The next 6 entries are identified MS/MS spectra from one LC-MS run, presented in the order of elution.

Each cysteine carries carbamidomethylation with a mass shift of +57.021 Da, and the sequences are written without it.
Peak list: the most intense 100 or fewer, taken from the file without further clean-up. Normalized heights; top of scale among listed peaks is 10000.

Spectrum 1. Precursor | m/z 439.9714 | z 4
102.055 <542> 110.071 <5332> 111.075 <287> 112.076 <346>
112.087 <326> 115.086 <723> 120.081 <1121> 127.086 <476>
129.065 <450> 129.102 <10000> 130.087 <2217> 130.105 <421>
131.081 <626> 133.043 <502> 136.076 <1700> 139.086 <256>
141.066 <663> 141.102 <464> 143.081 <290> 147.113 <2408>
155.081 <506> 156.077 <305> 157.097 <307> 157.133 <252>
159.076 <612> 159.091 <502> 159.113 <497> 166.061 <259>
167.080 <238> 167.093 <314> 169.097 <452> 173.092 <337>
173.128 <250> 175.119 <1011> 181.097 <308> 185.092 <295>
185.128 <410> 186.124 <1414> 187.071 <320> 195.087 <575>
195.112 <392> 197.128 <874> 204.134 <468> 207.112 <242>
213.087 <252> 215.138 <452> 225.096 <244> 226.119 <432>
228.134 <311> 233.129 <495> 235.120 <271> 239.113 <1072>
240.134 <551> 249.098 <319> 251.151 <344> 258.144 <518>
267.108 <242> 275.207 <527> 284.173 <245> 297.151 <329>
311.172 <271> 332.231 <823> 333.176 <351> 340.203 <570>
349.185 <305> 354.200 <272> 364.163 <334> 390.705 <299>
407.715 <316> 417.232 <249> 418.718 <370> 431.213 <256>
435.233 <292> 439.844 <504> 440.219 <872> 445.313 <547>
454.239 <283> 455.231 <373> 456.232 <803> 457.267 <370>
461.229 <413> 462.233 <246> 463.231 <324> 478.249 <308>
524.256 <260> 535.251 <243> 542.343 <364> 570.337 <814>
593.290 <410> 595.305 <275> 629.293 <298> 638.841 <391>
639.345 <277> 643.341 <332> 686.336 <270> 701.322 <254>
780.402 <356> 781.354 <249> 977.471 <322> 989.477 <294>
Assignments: imm(H) 110.071, y1 175.119, b6 570.337, y4 456.232, imm(E) 102.055, imm(W) 159.091, b2 129.065, y8^2+ 461.229, y5 593.290, b8^2+ 418.718, a6 542.343, y5^2+ 297.151, imm(R-NH3) 112.087, imm(H) 13C 111.075, b9^2+ 454.239, b7^2+ 354.200, y12^2+ 686.336
Top hit: AGRTALHEAAWHGHSR
Probability correct: 0.90
Could also be: none close
Formula: C75H113N29O21; Bonds covered: 9 of 15; Residues the ladder does not order: A1-G2, R3-T4, A5-L6, A10-W11, G13-S15

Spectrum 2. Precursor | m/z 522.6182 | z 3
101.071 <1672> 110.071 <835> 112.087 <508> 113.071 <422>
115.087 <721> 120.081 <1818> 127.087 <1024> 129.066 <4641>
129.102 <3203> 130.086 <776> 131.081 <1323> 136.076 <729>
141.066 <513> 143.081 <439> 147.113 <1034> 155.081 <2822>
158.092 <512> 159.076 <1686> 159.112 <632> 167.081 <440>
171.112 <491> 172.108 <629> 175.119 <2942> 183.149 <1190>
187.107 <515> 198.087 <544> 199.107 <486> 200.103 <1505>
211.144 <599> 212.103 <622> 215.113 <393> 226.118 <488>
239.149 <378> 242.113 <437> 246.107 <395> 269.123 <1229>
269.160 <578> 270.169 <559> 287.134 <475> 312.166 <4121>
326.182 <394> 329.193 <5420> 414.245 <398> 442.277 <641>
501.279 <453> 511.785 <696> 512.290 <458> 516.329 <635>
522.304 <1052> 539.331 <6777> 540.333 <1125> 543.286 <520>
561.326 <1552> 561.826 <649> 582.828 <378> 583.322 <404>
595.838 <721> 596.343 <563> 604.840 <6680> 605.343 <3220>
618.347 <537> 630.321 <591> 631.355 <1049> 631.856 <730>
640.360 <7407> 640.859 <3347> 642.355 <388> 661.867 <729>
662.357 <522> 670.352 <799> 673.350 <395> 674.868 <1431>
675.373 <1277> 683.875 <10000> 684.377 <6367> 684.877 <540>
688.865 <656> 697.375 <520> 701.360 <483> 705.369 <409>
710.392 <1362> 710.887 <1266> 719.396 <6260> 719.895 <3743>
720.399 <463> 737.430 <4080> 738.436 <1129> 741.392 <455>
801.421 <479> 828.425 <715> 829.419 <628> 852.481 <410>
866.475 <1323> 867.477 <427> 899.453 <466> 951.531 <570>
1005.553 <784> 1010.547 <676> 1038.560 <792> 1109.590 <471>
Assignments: y13^2+ 683.875, y12^2+ 640.360, y5 539.331, y11^2+ 604.840, y13^2+ 13C 684.377, y14^2+ 719.396, y3 329.193, b2 129.066, y3-NH3 312.166, y7 737.430, y14^2+ 13C 719.895, y12^2+ 13C 640.859, y11^2+ 13C 605.343, y1 175.119, int(PG) 155.081, int(AS) 159.076, a2 101.071, y10^2+ 561.326, b3 200.103, y13-H2O^2+ 674.868, y14-H2O^2+ 710.392, int(AS-CO) 131.081, y8 866.475, y13-H2O^2+ 13C 675.373, y14-H2O^2+ 13C 710.887, b4-H2O 269.123, int(PL-CO) 183.149, y7 13C 738.436, y5 13C 540.333, y12-H2O^2+ 631.355, int(PG-CO) 127.087, y9-NH3 1005.553, y12-H2O^2+ 13C 631.856, y11-H2O^2+ 595.838, int(AA-CO) 115.087, y9^2+ 511.785, y10^2+ 13C 561.826, y4 442.277, int(SV-CO) 159.112, a3 172.108, int(PL) 211.144, y11-H2O^2+ 13C 596.343, y5^2+ 270.169, y13^2+ 13C2 684.877, int(SV) 187.107, int(AS-H2O) 141.066, y1-NH3 158.092, imm(R-NH3) 112.087, int(PT-CO) 171.112, int(PT) 199.107, b4 287.134, y14^2+ 13C2 720.399, y9^2+ 13C 512.290, int(AA) 143.081, y8 13C 867.477, int(ASVR) 414.245, int(SAS) 246.107, y2-NH3 215.113
Top hit: GAASASVREPTPLPGR
Probability correct: 0.99
Could also be: none close
Formula: C66H112N22O22; Bonds covered: 12 of 15; Residues the ladder does not order: G1-A2, P10-T11, P14-G15

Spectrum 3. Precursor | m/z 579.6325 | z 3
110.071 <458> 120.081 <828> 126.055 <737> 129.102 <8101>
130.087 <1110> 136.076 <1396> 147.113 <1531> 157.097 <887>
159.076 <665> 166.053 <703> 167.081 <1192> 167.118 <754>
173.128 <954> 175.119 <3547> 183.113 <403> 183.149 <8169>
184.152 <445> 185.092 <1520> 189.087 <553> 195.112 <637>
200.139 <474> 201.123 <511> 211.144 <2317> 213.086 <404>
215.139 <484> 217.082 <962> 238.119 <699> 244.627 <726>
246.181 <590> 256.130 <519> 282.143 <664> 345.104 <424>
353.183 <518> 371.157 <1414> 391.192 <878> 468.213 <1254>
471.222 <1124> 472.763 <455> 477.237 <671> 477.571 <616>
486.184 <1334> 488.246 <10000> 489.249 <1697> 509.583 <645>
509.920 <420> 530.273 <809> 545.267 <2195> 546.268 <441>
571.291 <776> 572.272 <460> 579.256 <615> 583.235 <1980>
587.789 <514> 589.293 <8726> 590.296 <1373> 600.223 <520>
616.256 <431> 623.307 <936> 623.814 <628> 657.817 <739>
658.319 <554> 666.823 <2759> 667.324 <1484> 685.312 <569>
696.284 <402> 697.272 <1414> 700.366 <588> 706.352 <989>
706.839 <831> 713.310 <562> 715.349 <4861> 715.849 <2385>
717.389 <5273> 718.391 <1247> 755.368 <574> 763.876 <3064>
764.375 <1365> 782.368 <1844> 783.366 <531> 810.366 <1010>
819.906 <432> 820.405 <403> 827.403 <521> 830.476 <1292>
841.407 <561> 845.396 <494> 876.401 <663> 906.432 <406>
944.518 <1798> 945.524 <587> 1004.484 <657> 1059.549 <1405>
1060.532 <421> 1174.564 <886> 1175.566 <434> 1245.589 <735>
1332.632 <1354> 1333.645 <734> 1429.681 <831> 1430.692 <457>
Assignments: y4 488.246, y5 589.293, a2 183.149, y6 717.389, y13^2+ 715.349, y1 175.119, y14^2+ 763.876, y12^2+ 666.823, y13^2+ 13C 715.849, b2 211.144, int(PPSADD) 583.235, y8 944.518, y4 13C 489.249, int(PS) 185.092, y12^2+ 13C 667.324, int(PSAD) 371.157, y9 1059.549, y5 13C 590.296, y14^2+ 13C 764.375, y12 1332.632, int(PSADD) 486.184, y7 830.476, y6 13C 718.391, int(PS-H2O) 167.081, y4-NH3 471.222, int(SE) 217.082, y11^2+ 623.307, int(PS-CO) 157.097, y10 1174.564, y3 391.192, y13 1429.681, y13-NH3^2+ 706.839, y9^2+ 530.273, int(PP-CO) 167.118, y12-H2O^2+ 657.817, y12 13C 1333.645, y4^2+ 244.627, int(PSA-H2O) 238.119, y13^3+ 477.237, int(SA) 159.076, int(PPS) 282.143, y14^3+ 509.583, int(PP) 195.112, y11^2+ 13C 623.814, y13^3+ 13C 477.571, y6-NH3 700.366, y8 13C 945.524, y14-NH3^2+ 755.368, y12-H2O^2+ 13C 658.319, int(SE-CO) 189.087, int(PSADDN) 600.223, int(PSA) 256.130, int(PPSA) 353.183, y10^2+ 587.789, y5-NH3 572.272, y13 13C 1430.692, y8^2+ 472.763, a2 13C 184.152, y10 13C 1175.566, int(DDN) 345.104, y14^3+ 13C 509.920
Top hit: PLPPSADDNLKTPSER
Probability correct: 0.99
Could also be: none close
Formula: C74H121N21O27; Bonds covered: 13 of 15; Residues the ladder does not order: P1-L2, S14-E15

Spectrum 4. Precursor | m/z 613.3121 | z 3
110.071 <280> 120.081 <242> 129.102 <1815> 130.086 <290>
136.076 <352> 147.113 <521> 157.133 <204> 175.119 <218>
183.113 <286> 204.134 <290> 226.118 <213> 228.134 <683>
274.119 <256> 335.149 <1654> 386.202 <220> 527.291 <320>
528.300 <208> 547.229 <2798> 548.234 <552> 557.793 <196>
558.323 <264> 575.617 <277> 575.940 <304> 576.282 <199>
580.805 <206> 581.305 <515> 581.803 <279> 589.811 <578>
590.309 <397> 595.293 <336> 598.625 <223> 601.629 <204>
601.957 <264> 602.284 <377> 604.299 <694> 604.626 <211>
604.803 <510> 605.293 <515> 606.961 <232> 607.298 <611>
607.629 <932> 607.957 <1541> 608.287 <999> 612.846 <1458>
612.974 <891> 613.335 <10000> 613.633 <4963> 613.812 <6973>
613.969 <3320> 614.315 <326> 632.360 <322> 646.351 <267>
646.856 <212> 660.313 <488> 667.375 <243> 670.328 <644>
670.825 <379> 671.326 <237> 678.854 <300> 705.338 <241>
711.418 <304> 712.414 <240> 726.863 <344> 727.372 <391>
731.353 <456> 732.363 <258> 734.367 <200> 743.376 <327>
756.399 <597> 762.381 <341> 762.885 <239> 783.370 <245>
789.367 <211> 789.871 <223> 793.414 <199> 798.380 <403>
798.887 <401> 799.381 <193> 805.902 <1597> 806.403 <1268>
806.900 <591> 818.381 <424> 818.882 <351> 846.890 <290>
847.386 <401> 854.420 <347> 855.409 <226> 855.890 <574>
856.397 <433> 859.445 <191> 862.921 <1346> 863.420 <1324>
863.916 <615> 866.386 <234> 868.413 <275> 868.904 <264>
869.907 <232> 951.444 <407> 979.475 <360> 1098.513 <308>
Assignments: y4 547.229, y2 335.149, y14^2+ 805.902, y15^2+ 862.921, y15^2+ 13C 863.420, y14^2+ 13C 806.403, precursor-NH3^3+ 607.629, b2 228.134, y11^2+ 670.328, y15^2+ 13C2 863.916, precursor-H2O^3+ 607.298, y14^2+ 13C2 806.900, b11^2+ 589.811, y4 13C 548.234, b11-NH3^2+ 581.305, y5 660.313, y6 731.353, b11^2+ 13C 590.309, y11^2+ 13C 670.825, b9 979.475, y15-NH3^2+ 854.420, y12^2+ 726.863, y13^2+ 762.381, b14-H2O^2+ 743.376, imm(H) 110.071, b11-NH3^2+ 13C 581.803, y15^3+ 575.617, b12^2+ 646.351, y6 13C 732.363, y4^2+ 274.119, y13^2+ 13C 762.885, y11^2+ 13C2 671.326, b4 386.202, y1 175.119, b12^2+ 13C 646.856, b11-H2O^2+ 580.805, y7 859.445
Top hit: INSALHVEDKAIPDCR
Probability correct: 0.99
Could also be: none close
Formula: C77H128N24O26S; Bonds covered: 11 of 15; Residues the ladder does not order: H6-D9, P13-D14

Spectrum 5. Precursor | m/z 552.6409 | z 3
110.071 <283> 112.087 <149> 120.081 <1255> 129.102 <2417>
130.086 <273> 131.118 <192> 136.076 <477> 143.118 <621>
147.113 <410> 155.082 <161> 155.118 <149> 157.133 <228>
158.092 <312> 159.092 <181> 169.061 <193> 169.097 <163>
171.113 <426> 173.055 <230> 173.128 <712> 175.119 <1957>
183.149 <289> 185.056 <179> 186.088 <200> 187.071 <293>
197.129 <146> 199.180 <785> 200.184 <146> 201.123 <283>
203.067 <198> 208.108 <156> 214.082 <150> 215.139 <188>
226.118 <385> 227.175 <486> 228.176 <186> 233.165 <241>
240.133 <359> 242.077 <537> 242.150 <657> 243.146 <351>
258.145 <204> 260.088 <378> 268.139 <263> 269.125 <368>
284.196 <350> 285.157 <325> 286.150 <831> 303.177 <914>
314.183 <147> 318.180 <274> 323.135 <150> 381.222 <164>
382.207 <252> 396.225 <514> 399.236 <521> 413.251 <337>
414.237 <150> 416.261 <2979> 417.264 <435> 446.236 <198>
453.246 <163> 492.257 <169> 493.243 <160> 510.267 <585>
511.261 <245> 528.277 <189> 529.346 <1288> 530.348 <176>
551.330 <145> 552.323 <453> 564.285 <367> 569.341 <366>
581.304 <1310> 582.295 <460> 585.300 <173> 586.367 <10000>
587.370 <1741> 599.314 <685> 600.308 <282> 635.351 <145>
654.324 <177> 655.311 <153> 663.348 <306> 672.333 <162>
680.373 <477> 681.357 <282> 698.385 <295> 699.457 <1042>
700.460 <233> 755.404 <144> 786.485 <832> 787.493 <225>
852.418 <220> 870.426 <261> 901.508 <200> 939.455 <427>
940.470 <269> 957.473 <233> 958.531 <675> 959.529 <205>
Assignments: y5 586.367, y3 416.261, y1 175.119, y5 13C 587.370, b6-H2O 581.304, y4 529.346, y6 699.457, y2 303.177, y7 786.485, y2-NH3 286.150, int(IL-CO) 199.180, int(SL-CO) 173.128, b6 599.314, y9 958.531, int(LQ) 242.150, int(AV-CO) 143.118, b5-H2O 510.267, int(GDS-H2O) 242.077, y3-NH3 399.236, b4-H2O 396.225, int(IL) 227.175, b7-H2O 680.373, b6-NH3 582.295, y3 13C 417.264, b10-H2O 939.455, int(AV) 171.113, int(GDS) 260.088, b12^2+ 564.285, y5-NH3 569.341, int(KN) 243.146, int(LGI) 284.196, int(VKNA) 413.251, int(NAV) 285.157, y1-NH3 158.092, b7 698.385, b2 187.071, int(SL) 201.123, b7-NH3 681.357, b9 870.426, b10 957.473, y6 13C 700.460, int(GD) 173.055, y7 13C 787.493, b9-H2O 852.418, y9 13C 959.529, a3 258.145, y8 901.508, int(NA) 186.088, int(DS) 203.067, b2-H2O 169.061, b5 528.277, int(IL) 13C 228.176, int(DS-H2O) 185.056, y4 13C 530.348, b4 414.237, imm(R-NH3) 112.087, int(KNA) 314.183, int(IL-CO) 13C 200.184, b8 755.404
Top hit: EGVKNAVGDSLGILQR
Probability correct: 0.99
Could also be: none close
Formula: C70H122N22O24; Bonds covered: 13 of 15; Residues the ladder does not order: E1-G2, V3-K4

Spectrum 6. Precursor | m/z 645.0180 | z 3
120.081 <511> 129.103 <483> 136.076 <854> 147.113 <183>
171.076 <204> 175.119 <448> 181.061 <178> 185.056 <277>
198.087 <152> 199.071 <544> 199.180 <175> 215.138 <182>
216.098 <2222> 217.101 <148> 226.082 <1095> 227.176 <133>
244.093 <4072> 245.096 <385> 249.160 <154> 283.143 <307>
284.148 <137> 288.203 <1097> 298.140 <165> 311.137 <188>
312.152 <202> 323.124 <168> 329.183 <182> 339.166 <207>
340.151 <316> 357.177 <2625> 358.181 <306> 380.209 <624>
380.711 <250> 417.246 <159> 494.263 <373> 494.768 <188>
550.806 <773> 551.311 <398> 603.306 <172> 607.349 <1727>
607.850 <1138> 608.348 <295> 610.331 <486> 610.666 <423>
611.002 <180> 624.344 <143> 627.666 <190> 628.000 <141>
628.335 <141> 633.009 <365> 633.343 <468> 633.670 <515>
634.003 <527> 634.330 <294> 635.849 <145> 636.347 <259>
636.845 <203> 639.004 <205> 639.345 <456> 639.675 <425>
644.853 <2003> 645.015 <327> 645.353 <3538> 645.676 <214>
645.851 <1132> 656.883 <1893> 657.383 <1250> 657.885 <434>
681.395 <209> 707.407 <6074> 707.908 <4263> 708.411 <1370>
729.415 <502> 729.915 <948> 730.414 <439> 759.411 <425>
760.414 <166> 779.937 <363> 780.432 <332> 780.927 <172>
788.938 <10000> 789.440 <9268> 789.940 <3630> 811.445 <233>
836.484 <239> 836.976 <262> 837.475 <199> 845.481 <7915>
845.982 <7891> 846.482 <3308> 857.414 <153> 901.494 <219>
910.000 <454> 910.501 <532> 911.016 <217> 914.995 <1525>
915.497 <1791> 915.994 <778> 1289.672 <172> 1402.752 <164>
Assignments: y13^2+ 788.938, y13^2+ 13C 789.440, y14^2+ 845.481, y14^2+ 13C 845.982, y12^2+ 707.407, y12^2+ 13C 707.908, b2 244.093, y13^2+ 13C2 789.940, y14^2+ 13C2 846.482, b3 357.177, a2 216.098, y11^2+ 656.883, y10^2+ 607.349, y12^2+ 13C2 708.411, y11^2+ 13C 657.383, y10^2+ 13C 607.850, y2 288.203, b2-H2O 226.082, imm(Y) 136.076, y9^2+ 550.806, y6^2+ 380.209, y15^2+ 13C 910.501, precursor-NH3^3+ 639.345, y15^2+ 910.000, y1 175.119, y11^2+ 13C2 657.885, precursor-NH3^3+ 13C 639.675, y6 759.411, y9^2+ 13C 551.311, b2 13C 245.096, y8^2+ 494.263, y13-H2O^2+ 779.937, y13-H2O^2+ 13C 780.432, precursor^3+ 645.015, b3-NH3 340.151, b3 13C 358.181, y10^2+ 13C2 608.348, y6^2+ 13C 380.711, y15-NH3^2+ 901.494, b3-H2O 339.166, y8^2+ 13C 494.768, a3 329.183, int(LL-CO) 199.180, y5 603.306, y13-H2O^2+ 13C2 780.927, y6 13C 760.414, y3 417.246, y7-NH3 857.414, a2 13C 217.101, int(LL) 227.176
Top hit: NELYTVLLIDRGEELR
Probability correct: 0.99
Could also be: none close
Formula: C85H141N23O28; Bonds covered: 13 of 15; Residues the ladder does not order: I9-D10, G12-E13

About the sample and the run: Experimental condition: run type: standard. MS/MS fragmentation: HCD. These are synthetic peptides, not a digest.